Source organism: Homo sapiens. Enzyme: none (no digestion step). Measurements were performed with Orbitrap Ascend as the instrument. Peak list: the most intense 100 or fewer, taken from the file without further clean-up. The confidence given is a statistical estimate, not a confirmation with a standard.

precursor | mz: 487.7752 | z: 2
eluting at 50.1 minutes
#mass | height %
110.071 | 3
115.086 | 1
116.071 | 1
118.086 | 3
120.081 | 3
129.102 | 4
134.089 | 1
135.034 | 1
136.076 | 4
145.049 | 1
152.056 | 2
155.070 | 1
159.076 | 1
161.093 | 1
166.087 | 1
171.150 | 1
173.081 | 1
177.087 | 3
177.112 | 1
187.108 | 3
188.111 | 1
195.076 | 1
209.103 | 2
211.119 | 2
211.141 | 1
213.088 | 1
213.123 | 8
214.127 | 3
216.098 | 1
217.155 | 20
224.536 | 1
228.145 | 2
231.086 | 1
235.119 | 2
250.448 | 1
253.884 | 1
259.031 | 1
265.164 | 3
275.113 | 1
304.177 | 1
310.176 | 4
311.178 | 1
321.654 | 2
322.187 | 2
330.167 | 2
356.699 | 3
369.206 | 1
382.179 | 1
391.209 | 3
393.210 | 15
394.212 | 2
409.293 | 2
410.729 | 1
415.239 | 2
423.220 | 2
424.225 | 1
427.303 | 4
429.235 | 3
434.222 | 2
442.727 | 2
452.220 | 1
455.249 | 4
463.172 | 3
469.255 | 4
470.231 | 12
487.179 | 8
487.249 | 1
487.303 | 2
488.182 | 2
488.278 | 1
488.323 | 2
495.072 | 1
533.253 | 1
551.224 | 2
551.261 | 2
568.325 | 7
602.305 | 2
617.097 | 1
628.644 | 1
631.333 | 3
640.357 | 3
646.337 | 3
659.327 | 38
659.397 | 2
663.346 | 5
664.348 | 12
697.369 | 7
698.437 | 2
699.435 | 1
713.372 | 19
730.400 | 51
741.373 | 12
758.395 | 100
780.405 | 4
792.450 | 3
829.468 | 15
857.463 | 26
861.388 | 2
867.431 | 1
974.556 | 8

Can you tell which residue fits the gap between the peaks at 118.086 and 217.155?
Gap of 99.069 observed, consistent with residue mass 99.068 for valine (V).

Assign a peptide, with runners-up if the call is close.
1) ARYPNGVVV | 99%

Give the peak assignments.
y1+ (118.086) | imm(Y) (136.076) | b2-NH3+ (211.119) | y2+ (217.155) | b2+ (228.145) | b6-NH3++ (321.654) | b6++ (330.167) | b3+ (391.209) | b8++ (429.235) | b5+ (602.305) | a6+ (631.333) | b6+ (659.327) | a7+ (730.400) | b7-NH3+ (741.373) | b7+ (758.395) | a8+ (829.468) | b8+ (857.463)

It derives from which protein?
Vam6/Vps39-like protein (VPS39, Q96JC1), residues 865 to 873.

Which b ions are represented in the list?
b2, b3, b5, b6, b7 and b8.

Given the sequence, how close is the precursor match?
The mass error is +1.4 ppm, as the calculated m/z is 487.7745.